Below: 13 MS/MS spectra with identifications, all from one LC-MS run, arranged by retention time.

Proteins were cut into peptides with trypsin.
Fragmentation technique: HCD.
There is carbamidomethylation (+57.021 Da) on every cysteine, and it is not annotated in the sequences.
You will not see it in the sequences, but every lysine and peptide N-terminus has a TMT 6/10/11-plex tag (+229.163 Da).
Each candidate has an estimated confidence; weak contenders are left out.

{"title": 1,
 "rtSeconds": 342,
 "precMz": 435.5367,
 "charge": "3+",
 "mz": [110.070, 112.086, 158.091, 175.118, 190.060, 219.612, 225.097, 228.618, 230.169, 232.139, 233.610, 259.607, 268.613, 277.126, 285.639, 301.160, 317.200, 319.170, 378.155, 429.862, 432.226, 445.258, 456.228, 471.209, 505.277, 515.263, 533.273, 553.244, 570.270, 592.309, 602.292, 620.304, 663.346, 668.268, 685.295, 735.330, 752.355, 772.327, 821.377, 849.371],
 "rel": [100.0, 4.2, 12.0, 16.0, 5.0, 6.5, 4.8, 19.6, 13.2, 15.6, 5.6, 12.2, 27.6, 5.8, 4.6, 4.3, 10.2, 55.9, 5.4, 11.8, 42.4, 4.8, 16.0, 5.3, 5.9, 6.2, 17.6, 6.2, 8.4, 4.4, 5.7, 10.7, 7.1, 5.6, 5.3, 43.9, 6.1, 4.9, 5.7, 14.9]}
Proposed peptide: SDTSDNHSGR
How sure: 99%
Competing matches: none
Theoretical neutral mass: 1303.5956 Da
Bond coverage: 9 of 9
Residues the ladder does not order: none
Fragment assignments:
- 175.118: y1
- 232.139: y2
- 319.170: y3
- 456.228: y4
- 228.618: y4^2
- 570.270: y5
- 285.639: y5^2
- 685.295: y6
- 772.327: y7
- 317.200: b1
- 432.226: b2
- 533.273: b3
- 620.304: b4
- 735.330: b5
- 849.371: b6
- 158.091: y1-NH3
- 301.160: y3-H2O
- 219.612: y4-H2O^2
- 553.244: y5-NH3
- 277.126: y5-NH3^2
- 668.268: y6-NH3
- 378.155: y7-NH3^2
- 515.263: b3-H2O
- 602.292: b4-H2O
- 505.277: a3
- 592.309: a4
- 821.377: a6
- 429.862: parent-NH3^3
- 225.097: int HS
- 110.070: H immonium
- 112.086: R-NH3 immonium
- 230.169: intact tag

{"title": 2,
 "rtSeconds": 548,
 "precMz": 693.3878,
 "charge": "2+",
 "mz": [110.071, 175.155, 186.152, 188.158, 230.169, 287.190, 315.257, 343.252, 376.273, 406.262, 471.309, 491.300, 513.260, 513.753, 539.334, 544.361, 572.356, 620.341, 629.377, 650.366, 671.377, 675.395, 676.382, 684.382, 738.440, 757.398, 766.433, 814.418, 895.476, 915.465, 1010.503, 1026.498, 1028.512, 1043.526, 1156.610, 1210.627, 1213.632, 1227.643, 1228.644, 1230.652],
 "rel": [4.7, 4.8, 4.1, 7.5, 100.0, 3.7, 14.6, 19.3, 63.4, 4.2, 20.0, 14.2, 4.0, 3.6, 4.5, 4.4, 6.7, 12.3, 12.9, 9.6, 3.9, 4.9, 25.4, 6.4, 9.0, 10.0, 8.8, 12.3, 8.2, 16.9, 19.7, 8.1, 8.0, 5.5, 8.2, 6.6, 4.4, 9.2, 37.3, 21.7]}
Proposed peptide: LQTGHEDK
How sure: 99%
Competing matches: none
Theoretical neutral mass: 1384.7716 Da
Bond coverage: 7 of 7
Residues the ladder does not order: none
Fragment assignments:
- 376.273: y1
- 491.300: y2
- 620.341: y3
- 757.398: y4
- 814.418: y5
- 915.465: y6
- 1043.526: y7
- 343.252: b1
- 471.309: b2
- 572.356: b3
- 629.377: b4
- 766.433: b5
- 895.476: b6
- 1010.503: b7
- 1026.498: y7-NH3
- 513.260: y7-H2O^2
- 513.753: y7-NH3^2
- 315.257: a1
- 544.361: a3
- 738.440: a5
- 684.382: parent-H2O^2
- 110.071: H immonium
- 230.169: intact tag

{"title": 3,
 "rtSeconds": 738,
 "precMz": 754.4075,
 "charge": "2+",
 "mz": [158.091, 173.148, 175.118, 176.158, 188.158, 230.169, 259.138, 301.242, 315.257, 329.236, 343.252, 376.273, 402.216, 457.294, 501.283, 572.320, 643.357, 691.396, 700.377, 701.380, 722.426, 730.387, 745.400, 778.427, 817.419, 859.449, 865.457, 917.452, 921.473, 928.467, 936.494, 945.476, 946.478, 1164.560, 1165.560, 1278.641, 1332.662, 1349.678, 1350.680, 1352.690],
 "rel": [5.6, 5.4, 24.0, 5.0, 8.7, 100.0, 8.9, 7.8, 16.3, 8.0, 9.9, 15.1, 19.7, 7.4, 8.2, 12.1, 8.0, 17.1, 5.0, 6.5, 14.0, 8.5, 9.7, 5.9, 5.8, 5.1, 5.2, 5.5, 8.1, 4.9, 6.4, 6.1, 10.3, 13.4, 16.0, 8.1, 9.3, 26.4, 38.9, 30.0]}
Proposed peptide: GDVAASSPSMK
How sure: 95%
Competing matches: none
Theoretical neutral mass: 1506.8118 Da
Bond coverage: 7 of 10
Residues the ladder does not order: G1-D2, P8-M10
Fragment assignments:
- 376.273: y1
- 691.396: y4
- 778.427: y5
- 865.457: y6
- 936.494: y7
- 402.216: b2
- 501.283: b3
- 572.320: b4
- 643.357: b5
- 730.387: b6
- 817.419: b7
- 745.400: parent-H2O^2
- 230.169: intact tag

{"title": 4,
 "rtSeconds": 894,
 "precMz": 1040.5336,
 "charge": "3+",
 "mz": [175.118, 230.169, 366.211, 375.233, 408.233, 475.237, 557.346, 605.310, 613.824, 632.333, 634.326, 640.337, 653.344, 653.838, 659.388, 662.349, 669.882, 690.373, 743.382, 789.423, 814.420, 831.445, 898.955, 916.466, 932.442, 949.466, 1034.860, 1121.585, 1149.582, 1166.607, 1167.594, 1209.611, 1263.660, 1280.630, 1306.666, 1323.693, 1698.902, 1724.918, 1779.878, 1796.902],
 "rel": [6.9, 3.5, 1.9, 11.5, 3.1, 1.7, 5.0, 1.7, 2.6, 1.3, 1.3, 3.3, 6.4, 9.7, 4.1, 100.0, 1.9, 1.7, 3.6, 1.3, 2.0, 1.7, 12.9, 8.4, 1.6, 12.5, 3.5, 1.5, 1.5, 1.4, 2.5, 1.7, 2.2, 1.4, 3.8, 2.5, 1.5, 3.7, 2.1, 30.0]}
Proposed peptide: ASEASRPIMAQNPVDPPGRPEVTDVTR
How sure: 90%
Competing matches: none
Theoretical neutral mass: 3118.6032 Da
Bond coverage: 8 of 26
Residues the ladder does not order: A1-R6, P7-N12, P13-D15, P17-R19, P20-E21, V22-D24, V25-T26
Fragment assignments:
- 175.118: y1
- 375.233: y3
- 690.373: y6
- 916.466: y8
- 613.824: y11^2
- 1323.693: y12
- 662.349: y12^2
- 831.445: b6
- 743.382: b12^2
- 1796.902: b15
- 898.955: b15^2
- 1209.611: y11-NH3
- 605.310: y11-NH3^2
- 1306.666: y12-NH3
- 653.344: y12-H2O^2
- 653.838: y12-NH3^2
- 814.420: b6-NH3
- 1779.878: b15-NH3
- 1034.860: parent-NH3^3
- 408.233: int PPGR
- 634.326: int PPGRPE
- 230.169: intact tag

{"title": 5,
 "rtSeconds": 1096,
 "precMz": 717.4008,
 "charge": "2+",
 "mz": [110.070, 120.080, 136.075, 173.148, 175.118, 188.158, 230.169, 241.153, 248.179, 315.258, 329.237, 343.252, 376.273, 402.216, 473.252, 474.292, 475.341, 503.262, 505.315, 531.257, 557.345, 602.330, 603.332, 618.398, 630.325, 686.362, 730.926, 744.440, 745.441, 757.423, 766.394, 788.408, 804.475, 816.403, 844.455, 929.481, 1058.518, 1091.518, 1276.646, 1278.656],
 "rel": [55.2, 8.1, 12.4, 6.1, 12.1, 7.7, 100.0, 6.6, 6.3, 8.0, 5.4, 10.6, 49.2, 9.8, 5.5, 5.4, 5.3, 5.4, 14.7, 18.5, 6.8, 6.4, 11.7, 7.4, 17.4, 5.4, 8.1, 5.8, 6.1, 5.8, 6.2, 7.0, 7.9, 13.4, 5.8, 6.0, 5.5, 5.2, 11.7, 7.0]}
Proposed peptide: GDEVWIEK
How sure: 99%
Competing matches: none
Theoretical neutral mass: 1432.7968 Da
Bond coverage: 6 of 7
Residues the ladder does not order: G1-D2
Fragment assignments:
- 376.273: y1
- 505.315: y2
- 618.398: y3
- 804.475: y4
- 402.216: b2
- 531.257: b3
- 630.325: b4
- 816.403: b5
- 929.481: b6
- 1058.518: b7
- 503.262: a3
- 602.330: a4
- 788.408: a5
- 230.169: intact tag

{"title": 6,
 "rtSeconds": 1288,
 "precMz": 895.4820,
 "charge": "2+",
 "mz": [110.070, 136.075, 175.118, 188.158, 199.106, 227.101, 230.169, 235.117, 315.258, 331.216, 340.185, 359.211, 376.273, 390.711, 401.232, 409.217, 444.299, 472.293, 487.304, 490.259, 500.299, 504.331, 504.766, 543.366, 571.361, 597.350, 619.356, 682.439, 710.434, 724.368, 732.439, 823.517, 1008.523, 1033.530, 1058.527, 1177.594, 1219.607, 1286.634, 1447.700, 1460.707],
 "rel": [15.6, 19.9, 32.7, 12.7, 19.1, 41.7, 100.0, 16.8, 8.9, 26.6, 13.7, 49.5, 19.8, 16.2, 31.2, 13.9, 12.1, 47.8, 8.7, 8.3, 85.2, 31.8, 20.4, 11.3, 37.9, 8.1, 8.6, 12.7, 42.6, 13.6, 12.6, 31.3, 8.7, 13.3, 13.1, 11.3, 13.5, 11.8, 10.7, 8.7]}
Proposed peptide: ELVWGEDLDQK
How sure: 99%
Competing matches: none
Theoretical neutral mass: 1788.9664 Da
Bond coverage: 8 of 10
Residues the ladder does not order: G5-D7
Fragment assignments:
- 376.273: y1
- 504.331: y2
- 619.356: y3
- 732.439: y4
- 1033.530: y7
- 1219.607: y8
- 359.211: b1
- 472.293: b2
- 571.361: b3
- 1058.527: b7
- 1286.634: b9
- 487.304: y2-NH3
- 331.216: a1
- 444.299: a2
- 543.366: a3
- 230.169: intact tag

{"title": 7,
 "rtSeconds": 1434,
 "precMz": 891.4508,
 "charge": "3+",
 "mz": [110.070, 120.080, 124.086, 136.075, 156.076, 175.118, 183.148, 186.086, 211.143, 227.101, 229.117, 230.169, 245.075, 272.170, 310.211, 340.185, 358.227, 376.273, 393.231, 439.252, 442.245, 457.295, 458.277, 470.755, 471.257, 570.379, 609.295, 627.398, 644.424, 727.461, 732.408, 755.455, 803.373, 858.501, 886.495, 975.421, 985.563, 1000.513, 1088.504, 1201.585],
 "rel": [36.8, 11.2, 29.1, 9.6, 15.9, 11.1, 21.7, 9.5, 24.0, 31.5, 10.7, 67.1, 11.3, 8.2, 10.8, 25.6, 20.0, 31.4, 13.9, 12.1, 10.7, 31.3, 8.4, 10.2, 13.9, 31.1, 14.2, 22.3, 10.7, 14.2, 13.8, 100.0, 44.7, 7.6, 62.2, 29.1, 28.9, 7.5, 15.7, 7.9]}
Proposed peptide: QVLGQMVIDEELLGDGHSYSPR
How sure: 99%
Competing matches: none
Theoretical neutral mass: 2671.3479 Da
Bond coverage: 14 of 21
Residues the ladder does not order: I8-E11, G14-D15, G16-H17, S18-S20
Fragment assignments:
- 175.118: y1
- 272.170: y2
- 609.295: y5
- 803.373: y7
- 975.421: y9
- 1088.504: y10
- 1201.585: y11
- 358.227: b1
- 457.295: b2
- 570.379: b3
- 627.398: b4
- 755.455: b5
- 886.495: b6
- 985.563: b7
- 727.461: a5
- 858.501: a6
- 186.086: int GQ
- 229.117: int ID
- 245.075: int DE
- 110.070: H immonium
- 136.075: Y immonium
- 230.169: intact tag

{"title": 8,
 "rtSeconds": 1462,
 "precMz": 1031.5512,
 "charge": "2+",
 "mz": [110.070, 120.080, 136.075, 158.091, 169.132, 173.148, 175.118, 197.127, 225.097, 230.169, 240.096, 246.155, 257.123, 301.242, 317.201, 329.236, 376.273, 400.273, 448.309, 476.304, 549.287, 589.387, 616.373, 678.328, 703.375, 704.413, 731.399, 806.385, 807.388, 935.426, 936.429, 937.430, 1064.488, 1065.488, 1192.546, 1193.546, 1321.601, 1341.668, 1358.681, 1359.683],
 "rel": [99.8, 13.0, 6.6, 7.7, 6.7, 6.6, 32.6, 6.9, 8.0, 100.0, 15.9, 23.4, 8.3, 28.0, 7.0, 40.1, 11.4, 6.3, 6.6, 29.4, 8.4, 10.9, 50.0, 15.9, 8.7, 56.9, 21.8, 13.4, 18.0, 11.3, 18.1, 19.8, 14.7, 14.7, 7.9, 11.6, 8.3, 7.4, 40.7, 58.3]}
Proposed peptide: VFLDPNTLSDDGTVALR
How sure: 90%
Competing matches: none
Theoretical neutral mass: 2061.0945 Da
Bond coverage: 7 of 16
Residues the ladder does not order: P5-D10, G12-L16
Fragment assignments:
- 175.118: y1
- 616.373: y6
- 731.399: y7
- 1358.681: y13
- 329.236: b1
- 476.304: b2
- 589.387: b3
- 704.413: b4
- 158.091: y1-NH3
- 301.242: a1
- 448.309: a2
- 120.080: F immonium
- 230.169: intact tag
- 1359.683: y13 13C

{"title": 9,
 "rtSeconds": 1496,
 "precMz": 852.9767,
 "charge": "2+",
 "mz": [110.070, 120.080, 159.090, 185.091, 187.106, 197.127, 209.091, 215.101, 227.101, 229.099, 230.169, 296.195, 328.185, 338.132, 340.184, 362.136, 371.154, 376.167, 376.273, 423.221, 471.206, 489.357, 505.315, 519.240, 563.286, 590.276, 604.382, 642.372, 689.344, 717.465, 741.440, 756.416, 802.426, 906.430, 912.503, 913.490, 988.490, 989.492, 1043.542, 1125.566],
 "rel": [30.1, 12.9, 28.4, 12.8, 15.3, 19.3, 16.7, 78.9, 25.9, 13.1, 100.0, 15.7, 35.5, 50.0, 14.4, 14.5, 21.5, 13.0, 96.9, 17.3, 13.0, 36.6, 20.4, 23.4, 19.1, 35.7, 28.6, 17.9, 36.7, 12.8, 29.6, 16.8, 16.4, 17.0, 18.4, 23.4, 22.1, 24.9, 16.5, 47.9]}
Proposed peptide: CEAVIADILDK
How sure: 95%
Competing matches: none
Theoretical neutral mass: 1703.9534 Da
Bond coverage: 7 of 10
Residues the ladder does not order: C1-E2, A6-D7, L9-D10
Fragment assignments:
- 376.273: y1
- 604.382: y3
- 717.465: y4
- 519.240: b2
- 590.276: b3
- 689.344: b4
- 802.426: b5
- 988.490: b7
- 230.169: intact tag
- 989.492: b7 13C

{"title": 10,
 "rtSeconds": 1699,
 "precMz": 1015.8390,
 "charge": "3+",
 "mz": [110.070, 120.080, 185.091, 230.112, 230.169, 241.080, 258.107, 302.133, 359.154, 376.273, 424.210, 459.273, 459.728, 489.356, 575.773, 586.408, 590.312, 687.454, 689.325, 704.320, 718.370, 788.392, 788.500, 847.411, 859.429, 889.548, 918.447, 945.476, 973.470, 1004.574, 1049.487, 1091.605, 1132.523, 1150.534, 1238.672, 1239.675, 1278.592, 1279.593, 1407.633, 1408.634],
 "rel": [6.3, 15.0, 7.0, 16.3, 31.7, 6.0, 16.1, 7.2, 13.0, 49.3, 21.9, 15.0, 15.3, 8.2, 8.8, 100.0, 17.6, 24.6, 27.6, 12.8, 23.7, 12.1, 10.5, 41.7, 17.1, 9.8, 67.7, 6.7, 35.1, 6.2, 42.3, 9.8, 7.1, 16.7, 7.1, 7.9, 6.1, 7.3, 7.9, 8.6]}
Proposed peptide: TQMQEAMTQEVSDVFSDTTTPIK
How sure: 99%
Competing matches: none
Theoretical neutral mass: 3044.5088 Da
Bond coverage: 18 of 22
Residues the ladder does not order: T1-Q2, V11-V14
Fragment assignments:
- 376.273: y1
- 489.356: y2
- 586.408: y3
- 687.454: y4
- 788.500: y5
- 889.548: y6
- 1004.574: y7
- 1091.605: y8
- 1238.672: y9
- 459.273: b2
- 590.312: b3
- 718.370: b4
- 847.411: b5
- 918.447: b6
- 1049.487: b7
- 1150.534: b8
- 1278.592: b9
- 1407.633: b10
- 1132.523: b8-H2O
- 230.112: int TQ
- 258.107: int QE
- 302.133: int VSD
- 359.154: int TQE
- 120.080: F immonium
- 230.169: intact tag
- 1239.675: y9 13C
- 1279.593: b9 13C
- 1408.634: b10 13C

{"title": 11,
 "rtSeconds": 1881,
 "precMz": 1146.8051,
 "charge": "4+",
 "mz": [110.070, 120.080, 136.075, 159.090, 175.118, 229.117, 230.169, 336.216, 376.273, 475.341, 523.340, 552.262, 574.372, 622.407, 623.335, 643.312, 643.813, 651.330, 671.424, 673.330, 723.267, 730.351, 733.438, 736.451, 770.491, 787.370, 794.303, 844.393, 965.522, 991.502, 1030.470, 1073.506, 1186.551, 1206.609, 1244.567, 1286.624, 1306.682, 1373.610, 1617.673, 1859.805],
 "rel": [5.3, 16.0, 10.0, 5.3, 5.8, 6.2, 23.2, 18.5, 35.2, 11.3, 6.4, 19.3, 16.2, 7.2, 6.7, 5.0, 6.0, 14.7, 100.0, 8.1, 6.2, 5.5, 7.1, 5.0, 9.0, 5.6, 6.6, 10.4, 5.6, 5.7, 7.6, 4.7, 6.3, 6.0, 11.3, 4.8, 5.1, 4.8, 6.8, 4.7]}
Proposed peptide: GQEEGGGWDVEEDLELPPELDVPSGVAGGAEDGFFVPPTK
How sure: 90%
Competing matches: none
Theoretical neutral mass: 4583.2273 Da
Bond coverage: 13 of 39
Residues the ladder does not order: G1-E4, D9-V10, E12-D13, L14-E15, L16-F35, P38-T39
Fragment assignments:
- 376.273: y1
- 574.372: y3
- 671.424: y4
- 336.216: y4^2
- 770.491: y5
- 673.330: b4
- 730.351: b5
- 787.370: b6
- 844.393: b7
- 1030.470: b8
- 1244.567: b10
- 1373.610: b11
- 1617.673: b13
- 1859.805: b15
- 229.117: int VE
- 552.262: int PPELD
- 651.330: int PPELDV
- 120.080: F immonium
- 159.090: W immonium
- 230.169: intact tag

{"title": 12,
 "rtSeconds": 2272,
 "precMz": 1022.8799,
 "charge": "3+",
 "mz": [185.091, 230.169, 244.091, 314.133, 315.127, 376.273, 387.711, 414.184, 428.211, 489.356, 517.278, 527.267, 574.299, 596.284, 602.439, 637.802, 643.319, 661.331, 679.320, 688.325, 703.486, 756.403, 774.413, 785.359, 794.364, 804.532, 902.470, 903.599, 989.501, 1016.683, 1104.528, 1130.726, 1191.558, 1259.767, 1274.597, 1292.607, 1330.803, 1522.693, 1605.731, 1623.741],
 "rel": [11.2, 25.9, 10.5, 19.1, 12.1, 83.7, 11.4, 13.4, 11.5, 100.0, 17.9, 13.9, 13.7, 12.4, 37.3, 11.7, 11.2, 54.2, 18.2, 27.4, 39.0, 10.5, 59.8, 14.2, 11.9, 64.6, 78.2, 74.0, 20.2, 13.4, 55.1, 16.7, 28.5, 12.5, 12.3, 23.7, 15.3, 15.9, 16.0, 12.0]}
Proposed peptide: DTAGSLQSDSTTETIAENIVTTILK
How sure: 99%
Competing matches: none
Theoretical neutral mass: 3065.6385 Da
Bond coverage: 21 of 24
Residues the ladder does not order: D1-A3, T12-E13
Fragment assignments:
- 376.273: y1
- 489.356: y2
- 602.439: y3
- 703.486: y4
- 804.532: y5
- 903.599: y6
- 1016.683: y7
- 1130.726: y8
- 1259.767: y9
- 1330.803: y10
- 517.278: b3
- 574.299: b4
- 661.331: b5
- 774.413: b6
- 902.470: b7
- 989.501: b8
- 1104.528: b9
- 1191.558: b10
- 1292.607: b11
- 1522.693: b13
- 1623.741: b14
- 643.319: b5-H2O
- 756.403: b6-H2O
- 1274.597: b11-H2O
- 1605.731: b14-H2O
- 244.091: int EN
- 315.127: int AEN
- 428.211: int IAEN
- 230.169: intact tag

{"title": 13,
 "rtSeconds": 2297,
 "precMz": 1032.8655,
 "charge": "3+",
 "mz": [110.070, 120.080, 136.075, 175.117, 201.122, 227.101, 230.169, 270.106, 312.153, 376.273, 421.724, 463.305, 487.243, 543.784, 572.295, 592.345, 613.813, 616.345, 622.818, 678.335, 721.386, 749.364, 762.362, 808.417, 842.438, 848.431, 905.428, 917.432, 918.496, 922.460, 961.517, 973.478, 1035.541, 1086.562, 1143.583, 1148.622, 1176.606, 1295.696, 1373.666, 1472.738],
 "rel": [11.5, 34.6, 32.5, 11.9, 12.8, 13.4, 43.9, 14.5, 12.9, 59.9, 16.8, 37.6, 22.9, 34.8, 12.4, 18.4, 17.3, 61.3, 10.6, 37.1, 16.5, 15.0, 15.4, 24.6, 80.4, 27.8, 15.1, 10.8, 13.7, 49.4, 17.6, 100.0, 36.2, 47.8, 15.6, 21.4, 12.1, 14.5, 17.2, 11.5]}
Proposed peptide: VTGEPEMIGTEVISEFLINSEESK
How sure: 99%
Competing matches: none
Theoretical neutral mass: 3095.5990 Da
Bond coverage: 16 of 23
Residues the ladder does not order: V1-E4, P5-E6, T10-E11, I13-E15
Fragment assignments:
- 376.273: y1
- 463.305: y2
- 592.345: y3
- 721.386: y4
- 808.417: y5
- 922.460: y6
- 1035.541: y7
- 1148.622: y8
- 1295.696: y9
- 616.345: b4
- 842.438: b6
- 973.478: b7
- 1086.562: b8
- 1143.583: b9
- 1373.666: b11
- 1472.738: b12
- 905.428: y6-NH3
- 201.122: int IS
- 227.101: int EP
- 120.080: F immonium
- 230.169: intact tag